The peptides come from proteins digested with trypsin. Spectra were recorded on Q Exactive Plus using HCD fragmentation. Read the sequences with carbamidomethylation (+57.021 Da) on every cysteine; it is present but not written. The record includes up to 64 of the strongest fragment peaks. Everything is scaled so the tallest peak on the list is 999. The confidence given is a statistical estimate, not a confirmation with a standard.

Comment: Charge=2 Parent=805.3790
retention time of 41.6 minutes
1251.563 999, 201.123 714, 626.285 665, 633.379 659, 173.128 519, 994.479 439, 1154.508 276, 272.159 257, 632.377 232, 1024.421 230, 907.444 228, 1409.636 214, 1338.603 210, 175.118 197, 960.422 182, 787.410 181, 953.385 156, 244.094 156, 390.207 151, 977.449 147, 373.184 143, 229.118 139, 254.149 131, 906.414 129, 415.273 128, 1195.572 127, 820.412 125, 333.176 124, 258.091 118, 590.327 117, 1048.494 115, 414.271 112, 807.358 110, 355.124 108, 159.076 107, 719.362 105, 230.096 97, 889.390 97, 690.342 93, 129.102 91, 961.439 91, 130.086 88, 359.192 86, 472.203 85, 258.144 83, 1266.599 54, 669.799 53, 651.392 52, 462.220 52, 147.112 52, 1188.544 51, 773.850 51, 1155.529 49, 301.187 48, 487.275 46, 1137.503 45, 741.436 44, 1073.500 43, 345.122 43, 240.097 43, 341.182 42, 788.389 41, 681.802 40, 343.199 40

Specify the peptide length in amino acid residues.
Its length is 15 residues.

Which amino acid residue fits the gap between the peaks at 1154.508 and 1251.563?
The gap equals 97.055 and corresponds to proline (P), which has a residue mass of 97.053.

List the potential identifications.
* TVASPCSSTESLSQR, probability 99%

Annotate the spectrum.
internal AS: 159.08
a2: 173.13
y1: 175.12
b2: 201.12
internal PC-CO: 230.10
b3-H2O: 254.15
internal PC: 258.09
internal VAS: 258.14
b3: 272.16
b4-H2O: 341.18
internal SPC: 345.12
b4: 359.19
y3-NH3: 373.18
y3: 390.21
y5: 590.33
y11++: 626.29
y12++: 669.80
y6: 719.36
y7: 820.41
y8: 907.44
y9-NH3: 977.45
y9: 994.48
y10: 1154.51
y11: 1251.56
y12: 1338.60
y13: 1409.64
Probable co-eluting peptide: VEQDLAM[+15.9949]GTDAEGEK [z=2] - y1 147.11, b2 229.12, y3 333.18, y4 462.22, b4 472.20, y9 953.39, y10 1024.42, y11 1137.50